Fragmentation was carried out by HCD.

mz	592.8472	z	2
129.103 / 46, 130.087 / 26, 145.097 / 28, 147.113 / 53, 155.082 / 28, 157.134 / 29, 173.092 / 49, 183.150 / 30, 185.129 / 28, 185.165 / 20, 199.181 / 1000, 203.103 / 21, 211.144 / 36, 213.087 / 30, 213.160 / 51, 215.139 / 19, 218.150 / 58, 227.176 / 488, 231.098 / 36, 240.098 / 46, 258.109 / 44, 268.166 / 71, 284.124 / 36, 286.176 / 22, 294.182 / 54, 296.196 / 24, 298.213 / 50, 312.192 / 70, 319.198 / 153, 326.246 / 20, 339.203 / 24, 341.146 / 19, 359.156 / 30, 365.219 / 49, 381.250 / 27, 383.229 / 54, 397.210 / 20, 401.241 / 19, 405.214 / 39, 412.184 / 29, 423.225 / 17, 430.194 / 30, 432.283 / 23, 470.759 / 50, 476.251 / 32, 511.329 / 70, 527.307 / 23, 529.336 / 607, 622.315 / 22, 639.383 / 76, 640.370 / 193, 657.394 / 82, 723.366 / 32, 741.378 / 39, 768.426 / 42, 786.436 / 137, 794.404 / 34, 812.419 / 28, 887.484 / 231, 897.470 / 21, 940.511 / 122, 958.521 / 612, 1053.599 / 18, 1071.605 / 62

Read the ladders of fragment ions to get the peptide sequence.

Precursor m/z = 592.8472, charge = 2+, neutral mass = 1183.680 Da.

y ions in order from the C-terminus, measured from water plus a proton (19.018):
y1 147.113: +128.095 = K
y2 218.150: +71.037 = A
y3 319.198: +101.048 = T
y4 432.283: +113.085 = L/I
y5 529.336: +97.053 = P
y6 657.394: +128.058 = Q
y7 786.436: +129.042 = E
y8 887.484: +101.048 = T
y9 958.521: +71.037 = A
y10 1071.605: +113.084 = L/I
Between the last y ion and the whole peptide (MH+): 113.08 = L/I

Start at 1.007 (a proton) and follow the b series from the N-terminus:
b2 227.176: +226.169 = tentatively L/I + L/I
b3 298.213: +71.037 = A

The peptide matched here is ILATEQPLTAK; its mass is calculated as 1183.681 Da. The masses do not tell L from I, so that choice is not read from the ladders.

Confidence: 0.99
Peak assignments: 129.103 y1-H2O+ | 130.087 y1-NH3+ | 145.097 AT-CO internal | 147.113 y1+ | 155.082 AT-H2O internal | 157.134 LA-CO internal | 173.092 AT internal | 183.150 PL-CO internal | 185.129 LA internal | 199.181 a2+ | 203.103 TE-CO internal | 211.144 PL internal | 213.087 TE-H2O internal | 215.139 LT internal | 218.150 y2+ | 227.176 b2+ | 231.098 TE internal | 240.098 EQ-H2O internal | 258.109 EQ internal | 268.166 LAT-H2O internal | 286.176 LAT internal | 294.182 PLT-H2O internal | 298.213 b3+ | 312.192 PLT internal | 319.198 y3+ | 339.203 QPL internal | 341.146 TEQ-H2O internal | 359.156 TEQ internal | 381.250 b4-H2O+ | 383.229 PLTA internal | 430.194 ATEQ internal | 432.283 y4+ | 470.759 y9-H2O++ | 511.329 y5-H2O+ | 529.336 y5+ | 639.383 y6-H2O+ | 640.370 y6-NH3+ | 657.394 y6+ | 768.426 y7-H2O+ | 786.436 y7+ | 887.484 y8+ | 940.511 y9-H2O+ | 958.521 y9+ | 1053.599 y10-H2O+ | 1071.605 y10+